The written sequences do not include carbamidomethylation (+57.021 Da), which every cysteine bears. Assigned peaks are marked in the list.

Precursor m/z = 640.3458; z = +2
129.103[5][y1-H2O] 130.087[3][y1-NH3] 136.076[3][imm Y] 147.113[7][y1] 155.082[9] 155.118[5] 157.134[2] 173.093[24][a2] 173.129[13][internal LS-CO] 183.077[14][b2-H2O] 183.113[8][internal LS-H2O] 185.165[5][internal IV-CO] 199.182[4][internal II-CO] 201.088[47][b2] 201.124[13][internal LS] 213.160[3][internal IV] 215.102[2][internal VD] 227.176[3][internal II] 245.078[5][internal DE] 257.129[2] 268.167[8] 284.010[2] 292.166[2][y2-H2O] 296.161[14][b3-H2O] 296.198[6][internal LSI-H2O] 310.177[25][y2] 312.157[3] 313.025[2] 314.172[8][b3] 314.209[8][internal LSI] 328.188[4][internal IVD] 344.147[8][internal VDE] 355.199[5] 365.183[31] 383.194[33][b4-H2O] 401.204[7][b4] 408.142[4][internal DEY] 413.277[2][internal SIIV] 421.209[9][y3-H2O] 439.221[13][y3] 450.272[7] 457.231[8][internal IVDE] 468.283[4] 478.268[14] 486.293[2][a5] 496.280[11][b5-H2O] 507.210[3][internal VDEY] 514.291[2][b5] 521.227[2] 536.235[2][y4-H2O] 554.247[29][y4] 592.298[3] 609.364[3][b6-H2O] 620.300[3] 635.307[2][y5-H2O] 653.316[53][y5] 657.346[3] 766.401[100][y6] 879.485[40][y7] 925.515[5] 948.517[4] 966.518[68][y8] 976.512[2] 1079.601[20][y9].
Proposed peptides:
- EALSIIVDEYK - 99%
PTMs: none; Molecular formula: C58H94N12O20; Calculated monoisotopic mass: 1278.6707 Da; Precursor error: +4.9 ppm; Taxon: Homo sapiens; Observed mass: 1278.677 Da; Order not fixed by the main ion series: E1-A2

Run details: The material is from Homo sapiens. The fragmentation method was HCD.